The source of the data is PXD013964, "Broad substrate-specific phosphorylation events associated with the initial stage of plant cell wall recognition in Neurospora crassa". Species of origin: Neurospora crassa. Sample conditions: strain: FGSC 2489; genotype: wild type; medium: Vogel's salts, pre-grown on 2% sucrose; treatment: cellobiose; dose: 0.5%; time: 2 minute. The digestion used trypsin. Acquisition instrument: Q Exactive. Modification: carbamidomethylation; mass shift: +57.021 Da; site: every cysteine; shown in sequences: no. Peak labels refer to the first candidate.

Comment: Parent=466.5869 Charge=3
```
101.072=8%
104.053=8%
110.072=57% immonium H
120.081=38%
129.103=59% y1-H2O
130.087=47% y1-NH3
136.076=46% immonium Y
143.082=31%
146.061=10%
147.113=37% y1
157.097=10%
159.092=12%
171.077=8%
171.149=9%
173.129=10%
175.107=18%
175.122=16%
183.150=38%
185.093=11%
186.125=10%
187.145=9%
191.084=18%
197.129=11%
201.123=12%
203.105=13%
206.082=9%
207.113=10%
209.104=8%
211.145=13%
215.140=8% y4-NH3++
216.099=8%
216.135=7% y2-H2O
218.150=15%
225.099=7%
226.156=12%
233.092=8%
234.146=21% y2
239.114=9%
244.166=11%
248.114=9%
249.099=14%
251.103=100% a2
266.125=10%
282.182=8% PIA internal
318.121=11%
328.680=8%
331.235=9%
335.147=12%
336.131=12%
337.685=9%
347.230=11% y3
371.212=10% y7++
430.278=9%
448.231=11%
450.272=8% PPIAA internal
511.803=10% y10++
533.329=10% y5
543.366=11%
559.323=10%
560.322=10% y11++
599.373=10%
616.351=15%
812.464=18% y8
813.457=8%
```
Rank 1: DYPPIAAHSVLSK
Certainty: 99%
Chemical formula: C64H100N16O19
Monoisotopic mass: 1396.7351 Da
Explained intensity: 45%
Cleavages seen: 8 of 12
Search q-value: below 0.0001
From protein: Synaptobrevin homolog YKT6 (NCU08973, Q7S2Z6)
Protein positions: 83-95
Organism: Neurospora crassa
Precursor neutral mass: 1396.739 Da
Order taken from the database: D1-Y2, P4-I5, A7-H8, S9-V10